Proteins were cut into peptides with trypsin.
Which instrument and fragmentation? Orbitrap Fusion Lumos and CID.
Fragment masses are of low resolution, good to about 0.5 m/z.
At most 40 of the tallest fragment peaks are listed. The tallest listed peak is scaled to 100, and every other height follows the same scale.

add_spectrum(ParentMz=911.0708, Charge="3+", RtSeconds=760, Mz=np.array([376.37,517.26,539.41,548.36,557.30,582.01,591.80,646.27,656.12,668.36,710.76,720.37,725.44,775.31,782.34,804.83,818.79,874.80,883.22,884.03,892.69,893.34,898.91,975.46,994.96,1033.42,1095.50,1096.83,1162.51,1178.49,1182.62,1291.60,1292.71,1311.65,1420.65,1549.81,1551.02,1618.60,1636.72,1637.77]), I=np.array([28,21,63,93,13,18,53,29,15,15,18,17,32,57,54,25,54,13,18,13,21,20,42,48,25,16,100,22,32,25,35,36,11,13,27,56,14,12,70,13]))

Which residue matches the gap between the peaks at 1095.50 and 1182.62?
Measured gap 87.12 versus residue mass 87.03: a match to serine (S).

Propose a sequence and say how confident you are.
1. (+229.16)-TEGEEEEEEEESPDTGGEYK(+229.16), very strong, 99%

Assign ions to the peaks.
376.37 = y1 | 539.41 = y2 | 668.36 = y3 | 725.44 = y4 | 782.34 = y5 | 1095.50 = y8 | 548.36 = y8^2 | 1182.62 = y9 | 591.80 = y9^2 | 1311.65 = y10 | 656.12 = y10^2 | 517.26 = b3 | 646.27 = b4 | 1033.42 = b7 | 1162.51 = b8 | 582.01 = b8^2 | 1291.60 = b9 | 1420.65 = b10 | 710.76 = b10^2 | 1636.72 = b12 | 818.79 = b12^2 | 975.46 = b15^2 | 1096.83 = b18^2 | 1178.49 = b19^2 | 1618.60 = b12-H2O | 994.96 = b16-H2O^2 | 775.31 = b11^2 or b5 | 1292.71 = b9 M+1 | 1637.77 = b12 M+1

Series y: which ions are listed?
y1, y2, y3, y4, y5, y8, y9 and y10.